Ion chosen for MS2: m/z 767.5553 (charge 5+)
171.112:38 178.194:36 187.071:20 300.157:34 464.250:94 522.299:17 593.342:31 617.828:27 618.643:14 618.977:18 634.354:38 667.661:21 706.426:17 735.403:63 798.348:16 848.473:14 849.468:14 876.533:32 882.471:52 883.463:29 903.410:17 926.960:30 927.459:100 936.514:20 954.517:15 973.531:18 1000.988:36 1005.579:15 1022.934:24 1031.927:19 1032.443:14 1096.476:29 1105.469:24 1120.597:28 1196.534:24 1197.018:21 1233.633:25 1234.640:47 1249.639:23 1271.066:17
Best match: EELQDSSSFHHQHLEEEFISEVENAFTGLPGYK
Reliability: possible, 60%
Also possible: n/a
What each peak is: [(464.250, "y4"), (634.354, "y6"), (735.403, "y7"), (882.471, "y8"), (1022.934, "b17-H2O^2+"), (1096.476, "b18-H2O^2+"), (1105.469, "b18^2+"), (1196.534, "b20-H2O^2+"), (1197.018, "b20-NH3^2+")]

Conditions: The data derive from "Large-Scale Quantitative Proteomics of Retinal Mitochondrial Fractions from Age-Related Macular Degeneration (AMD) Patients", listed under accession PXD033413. Organism of origin: Homo sapiens. RPE pellets freeze/thawed, differential centrifugation to organelle-enriched fraction; surfactant cocktail extraction, precipitation, on-pellet tryptic digestion; nano-LC (65 cm C18, 180 min) Orbitrap Fusion Lumos DDA, HCD, 240k MS1 (IonStar label-free). Recorded for this sample: material: retinal pigment epithelium, organelle-enriched fraction; clinical group: early AMD (Minnesota Grading System stage 2). Proteolytic enzyme: trypsin. What were the spectra measured on? Orbitrap Fusion Lumos.